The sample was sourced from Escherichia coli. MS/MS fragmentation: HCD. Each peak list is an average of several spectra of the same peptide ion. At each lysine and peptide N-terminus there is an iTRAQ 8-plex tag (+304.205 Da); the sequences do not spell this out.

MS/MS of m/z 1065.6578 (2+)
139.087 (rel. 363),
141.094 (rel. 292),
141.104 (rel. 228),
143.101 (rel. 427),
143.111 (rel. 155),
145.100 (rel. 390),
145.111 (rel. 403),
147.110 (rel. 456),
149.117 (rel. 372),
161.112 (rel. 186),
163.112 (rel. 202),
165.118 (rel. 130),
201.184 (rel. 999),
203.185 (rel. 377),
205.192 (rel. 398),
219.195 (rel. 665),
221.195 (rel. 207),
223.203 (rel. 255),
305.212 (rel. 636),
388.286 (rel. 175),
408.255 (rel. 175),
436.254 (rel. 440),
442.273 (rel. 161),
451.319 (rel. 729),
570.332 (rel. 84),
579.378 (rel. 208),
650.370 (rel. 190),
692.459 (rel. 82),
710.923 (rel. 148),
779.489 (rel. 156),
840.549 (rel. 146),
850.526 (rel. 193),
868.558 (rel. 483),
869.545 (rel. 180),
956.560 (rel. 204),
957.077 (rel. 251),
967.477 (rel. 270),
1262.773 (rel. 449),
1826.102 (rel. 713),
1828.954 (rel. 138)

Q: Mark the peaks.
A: 451.319 (y(1)) | 579.378 (y(2)) | 692.459 (y(3)) | 779.489 (y(4)) | 850.526 (y(5)) | 1262.773 (y(9)) | 436.254 (b(1)) | 868.558 (b(2)) | 710.923 (b(8)-H2O^2) | 408.255 (a(1)) | 840.549 (a(2)) | 305.212 (intact tag)

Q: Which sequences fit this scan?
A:
- MKPTTIASLQK, probability 99%

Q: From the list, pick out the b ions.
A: b1 and b2.

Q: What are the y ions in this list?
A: y1, y2, y3, y4, y5 and y9.

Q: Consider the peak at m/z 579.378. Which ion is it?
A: The peak at m/z 579.378 comes from y(2), that is, the last 2 residues (QK), charge 1+.